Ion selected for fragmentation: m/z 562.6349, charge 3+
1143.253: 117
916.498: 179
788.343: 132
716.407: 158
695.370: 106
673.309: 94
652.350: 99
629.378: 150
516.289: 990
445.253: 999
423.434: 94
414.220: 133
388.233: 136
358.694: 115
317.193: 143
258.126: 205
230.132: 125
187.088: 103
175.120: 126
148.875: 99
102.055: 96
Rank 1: AWLNWVAESLAGAAAR
P(correct): 0.99
Calculated monoisotopic mass: 1684.8685 Da
Precursor mass error: +8.5 ppm
Intensity explained: 78%
Bonds covered: 9 of 15
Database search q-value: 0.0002
Source protein: ATP-dependent helicase/nuclease subunit A (addA, A0A1M6H9V7)
Position in protein: 197-212
Order not fixed by the main ion series: A1-W2, L3-V6, A7-E8
Interpreted peaks: Imm-E (102.055) | y1 (175.120) | a2 (230.132) | b2 (258.126) | y3 (317.193) | y4 (388.233) | y9-H2O 2+ (414.220) | y5 (445.253) | y6 (516.289) | y7 (629.378) | y8 (716.407) | y10 (916.498)

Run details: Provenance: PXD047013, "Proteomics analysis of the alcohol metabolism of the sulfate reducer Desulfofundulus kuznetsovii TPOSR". Species of origin: Desulfofundulus sp. TPOSR. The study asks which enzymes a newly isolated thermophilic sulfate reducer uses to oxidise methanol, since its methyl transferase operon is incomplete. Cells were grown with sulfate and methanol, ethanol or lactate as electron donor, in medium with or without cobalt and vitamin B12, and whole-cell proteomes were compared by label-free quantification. Sample details: strain: TPOSR (DSM 110707); genome: GCF_011393055.1; material: cells; treatment: lactate (20 mM) as electron donor; time: mid-exponential phase. Digested with trypsin. Fragmentation: HCD; instrument: Orbitrap Exploris 480.